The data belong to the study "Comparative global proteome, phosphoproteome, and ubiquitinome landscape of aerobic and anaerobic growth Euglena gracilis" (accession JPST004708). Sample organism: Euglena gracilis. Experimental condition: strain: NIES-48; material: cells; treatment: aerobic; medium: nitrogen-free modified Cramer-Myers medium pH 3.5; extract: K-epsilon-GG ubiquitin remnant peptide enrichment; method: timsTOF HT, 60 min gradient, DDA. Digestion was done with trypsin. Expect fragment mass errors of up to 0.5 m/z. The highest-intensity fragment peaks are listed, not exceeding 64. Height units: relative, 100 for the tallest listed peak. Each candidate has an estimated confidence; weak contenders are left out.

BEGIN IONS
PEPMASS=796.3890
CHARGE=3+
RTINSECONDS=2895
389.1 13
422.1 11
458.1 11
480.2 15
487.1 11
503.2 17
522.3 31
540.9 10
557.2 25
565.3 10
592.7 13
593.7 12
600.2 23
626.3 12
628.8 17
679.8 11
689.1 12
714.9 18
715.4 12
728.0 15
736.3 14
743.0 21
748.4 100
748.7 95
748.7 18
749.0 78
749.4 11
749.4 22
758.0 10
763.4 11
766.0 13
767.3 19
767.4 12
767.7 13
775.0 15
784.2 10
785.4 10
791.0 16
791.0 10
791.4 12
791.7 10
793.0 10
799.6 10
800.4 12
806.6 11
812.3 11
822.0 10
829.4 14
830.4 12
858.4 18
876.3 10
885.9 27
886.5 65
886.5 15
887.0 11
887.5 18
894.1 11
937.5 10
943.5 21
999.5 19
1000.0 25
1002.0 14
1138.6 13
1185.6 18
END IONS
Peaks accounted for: 522.3 y4, 829.4 y7 +HAV, 886.5 y8 +G, 999.5 y9 +L, 1185.6 y10 +W, 628.8 y11++ +A, 679.8 y12++ +T, 714.9 y13++ +A, 800.4 y15++ +GI, 885.9 y17++ +GD, 943.5 y18++ +N, 1000.0 y19++ +N, 748.4 y21+++ +PM(+15.99), 389.1 b4, 503.2 b5 +N, 600.2 b6-NH3
Interpretation: SGPM(+15.99)NNGDGIATAWLGHAVFIDK
Match confidence: 0.99
Close rivals: none
Modifications: oxidation on M4; Calculated monoisotopic mass: 2386.1376 Da; Mass error: +3.2 ppm; Residues the ladder does not order: S1-G2, P3-M4, G7-D8, G9-I10, H17-V19, F20-K23